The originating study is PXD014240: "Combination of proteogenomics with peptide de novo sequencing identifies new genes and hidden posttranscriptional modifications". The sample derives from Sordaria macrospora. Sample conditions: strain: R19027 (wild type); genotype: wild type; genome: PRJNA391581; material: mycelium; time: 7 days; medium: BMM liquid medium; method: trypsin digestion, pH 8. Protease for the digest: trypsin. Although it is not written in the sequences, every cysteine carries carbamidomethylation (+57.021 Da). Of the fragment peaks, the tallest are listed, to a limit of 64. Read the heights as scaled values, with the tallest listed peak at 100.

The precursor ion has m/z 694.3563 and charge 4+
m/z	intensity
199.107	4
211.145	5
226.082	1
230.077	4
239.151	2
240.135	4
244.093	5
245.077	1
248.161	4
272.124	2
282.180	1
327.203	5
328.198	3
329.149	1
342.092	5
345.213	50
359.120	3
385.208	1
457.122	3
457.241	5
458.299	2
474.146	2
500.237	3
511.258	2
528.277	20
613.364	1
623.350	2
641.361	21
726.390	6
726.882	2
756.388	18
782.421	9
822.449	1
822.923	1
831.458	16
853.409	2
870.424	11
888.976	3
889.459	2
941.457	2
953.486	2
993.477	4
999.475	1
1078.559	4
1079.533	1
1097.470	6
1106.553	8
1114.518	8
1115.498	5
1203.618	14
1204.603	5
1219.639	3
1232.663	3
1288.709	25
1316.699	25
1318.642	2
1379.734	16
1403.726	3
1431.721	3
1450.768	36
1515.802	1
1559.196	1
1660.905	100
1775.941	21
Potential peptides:
  KQAEALDNEDPIAFIRDEFNIPTK | confident
PTMs: none; Mass error: +1.4 ppm; Backbone bonds with an ion: 14 of 23; Protein: Kynureninase (BNA5, A0A8S8ZVG0); Position in protein: 34-57; Taxon: Sordaria macrospora; Measured neutral mass: 2773.396 Da
Peak annotations:
199.107	4	int PT
211.145	5	int PI
226.082	1	int NE-H2O
230.077	4	int DN
239.151	2	b2-H2O
240.135	4	b2-NH3
244.093	5	int NE
245.077	1	int ED
248.161	4	y2
272.124	2	int AEA
282.180	1	int PIA
327.203	5	y3-H2O
328.198	3	b3
329.149	1	none
342.092	5	none
345.213	50	y3
359.120	3	int DNE
385.208	1	int AEAL
457.122	3	none
457.241	5	b4
458.299	2	y4
474.146	2	int DNED
500.237	3	b9++
511.258	2	none
528.277	20	b5
613.364	1	a6
623.350	2	b6-H2O
641.361	21	b6
726.390	6	none
726.882	2	none
756.388	18	b7
782.421	9	none
822.449	1	y14-NH3++
822.923	1	none
831.458	16	none
853.409	2	b8-NH3
870.424	11	b8
888.976	3	none
889.459	2	none
941.457	2	none
953.486	2	none
993.477	4	none
999.475	1	b9
1078.559	4	none
1079.533	1	none
1097.470	6	b10-NH3
1106.553	8	none
1114.518	8	none
1115.498	5	none
1203.618	14	none
1204.603	5	none
1219.639	3	none
1232.663	3	y10
1288.709	25	none
1316.699	25	none
1318.642	2	none
1379.734	16	y11
1403.726	3	none
1431.721	3	none
1450.768	36	y12
1515.802	1	none
1559.196	1	none
1660.905	100	y14
1775.941	21	y15